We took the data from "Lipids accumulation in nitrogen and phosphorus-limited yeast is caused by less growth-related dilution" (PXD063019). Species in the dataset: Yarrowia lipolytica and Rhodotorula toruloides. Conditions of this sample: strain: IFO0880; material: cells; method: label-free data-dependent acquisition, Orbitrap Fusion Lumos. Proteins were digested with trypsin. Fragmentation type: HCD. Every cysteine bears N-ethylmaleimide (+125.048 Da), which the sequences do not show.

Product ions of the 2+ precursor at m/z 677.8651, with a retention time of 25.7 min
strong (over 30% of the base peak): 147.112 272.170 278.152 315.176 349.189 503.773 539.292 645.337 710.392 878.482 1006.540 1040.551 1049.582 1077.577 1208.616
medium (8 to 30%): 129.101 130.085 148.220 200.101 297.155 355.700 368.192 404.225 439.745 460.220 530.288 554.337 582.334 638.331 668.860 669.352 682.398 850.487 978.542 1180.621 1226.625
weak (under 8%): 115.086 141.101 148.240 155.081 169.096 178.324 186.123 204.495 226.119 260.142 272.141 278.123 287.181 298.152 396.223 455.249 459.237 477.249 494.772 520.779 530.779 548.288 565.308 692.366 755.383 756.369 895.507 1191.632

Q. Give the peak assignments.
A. y1+ 147.112 | y2+ 278.152 | y3+ 349.189 | y4+ 477.249 | y5+ 548.288 | y6+ 645.337 | y10+ 1040.551 | y10++ 520.779 | b3+ 315.176 | b6+ 582.334 | b7+ 710.392 | b7++ 355.700 | b8++ 404.225 | b9+ 878.482 | b9++ 439.745 | b10+ 1006.540 | b10++ 503.773 | b11+ 1077.577 | b11++ 539.292 | b12+ 1208.616 | y1-H2O+ 129.101 | y1-NH3+ 130.085 | y2-H2O+ 260.142 | y4-H2O+ 459.237 | y4-NH3+ 460.220 | y7-NH3+ 756.369 | b3-NH3+ 298.152 | b6-NH3+ 565.308 | b10-H2O++ 494.772 | b11-H2O++ 530.288 | b11-NH3++ 530.779 | a3+ 287.181 | a6+ 554.337 | a7+ 682.398 | a9+ 850.487 | a10+ 978.542 | a11+ 1049.582 | a12+ 1180.621 | precursor-H2O++ 668.860 | precursor-NH3++ 669.352 | int(PA-CO) 141.101 | int(PG) 155.081 | int(PA) 169.096 | int(AQ) 200.101 | int(QP) 226.119 | int(QPA) 297.155 | int(PAQA) 368.192 | int(PGIQ) 396.223

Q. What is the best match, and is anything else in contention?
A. GTRPGIQPAQAMK - 99%

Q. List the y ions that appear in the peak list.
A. y1, y2, y3, y4, y5, y6 and y10.

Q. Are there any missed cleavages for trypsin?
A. Zero missed sites.

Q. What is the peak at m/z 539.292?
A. The ion b11++ accounts for m/z 539.292: the first 11 residues (GTRPGIQPAQA), charge 2+.